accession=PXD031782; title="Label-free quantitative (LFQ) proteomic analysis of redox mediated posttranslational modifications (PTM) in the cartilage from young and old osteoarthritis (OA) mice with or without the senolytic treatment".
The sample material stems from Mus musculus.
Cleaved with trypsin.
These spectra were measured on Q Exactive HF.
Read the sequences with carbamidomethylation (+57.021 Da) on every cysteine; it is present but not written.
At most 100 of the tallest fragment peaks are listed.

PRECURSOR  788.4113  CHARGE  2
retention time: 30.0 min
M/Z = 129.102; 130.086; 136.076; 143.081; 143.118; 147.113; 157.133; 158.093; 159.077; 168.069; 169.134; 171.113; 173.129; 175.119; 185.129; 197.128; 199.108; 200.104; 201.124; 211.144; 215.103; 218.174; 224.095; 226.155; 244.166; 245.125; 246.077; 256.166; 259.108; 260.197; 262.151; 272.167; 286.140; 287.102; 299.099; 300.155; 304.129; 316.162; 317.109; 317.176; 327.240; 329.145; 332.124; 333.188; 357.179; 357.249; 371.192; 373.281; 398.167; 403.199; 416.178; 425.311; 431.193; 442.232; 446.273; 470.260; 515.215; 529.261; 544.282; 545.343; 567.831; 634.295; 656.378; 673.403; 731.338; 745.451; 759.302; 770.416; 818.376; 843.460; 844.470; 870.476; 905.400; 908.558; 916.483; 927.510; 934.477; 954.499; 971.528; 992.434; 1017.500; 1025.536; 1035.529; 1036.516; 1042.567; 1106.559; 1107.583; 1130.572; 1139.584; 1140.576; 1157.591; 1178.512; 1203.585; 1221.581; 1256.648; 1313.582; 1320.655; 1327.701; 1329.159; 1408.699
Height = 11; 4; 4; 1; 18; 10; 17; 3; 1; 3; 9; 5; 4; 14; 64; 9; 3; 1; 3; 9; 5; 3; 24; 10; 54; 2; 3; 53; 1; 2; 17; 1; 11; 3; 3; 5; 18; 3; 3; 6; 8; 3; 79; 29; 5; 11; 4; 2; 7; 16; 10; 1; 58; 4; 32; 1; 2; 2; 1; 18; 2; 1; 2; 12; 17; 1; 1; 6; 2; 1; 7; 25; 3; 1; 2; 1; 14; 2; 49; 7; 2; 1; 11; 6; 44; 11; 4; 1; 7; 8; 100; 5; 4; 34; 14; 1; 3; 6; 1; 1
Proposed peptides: {"LAAVDATM[Oxidation]NQVLASR": 0.99}
Molecular formula: C65H114N20O23S
Theoretical neutral mass: 1574.8086 Da
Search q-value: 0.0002
Species: Mus musculus
Neutral mass: 1574.808 Da
Fragment assignments: a2 = 157.133, y1-NH3 = 158.093, y1 = 175.119, b2 = 185.129, y2-NH3 = 245.125, b3 = 256.166, y2 = 262.151, int(AVD) = 286.140, y3-NH3 = 316.162, y3 = 333.188, int(AAVD) = 357.179, y4 = 446.273, b5 = 470.260, y5 = 545.343, y6-NH3 = 656.378, y6 = 673.403, y7-NH3 = 770.416, y8-CH4SO = 870.476, y8 = 934.477, y9-CH4SO = 971.528, y9-H2O = 1017.500, y9 = 1035.529, y10-CH4SO = 1042.567, y10 = 1106.559, y11-CH4SO = 1157.591, y11-H2O = 1203.585, y11 = 1221.581, y12 = 1320.655, y13-CH4SO = 1327.701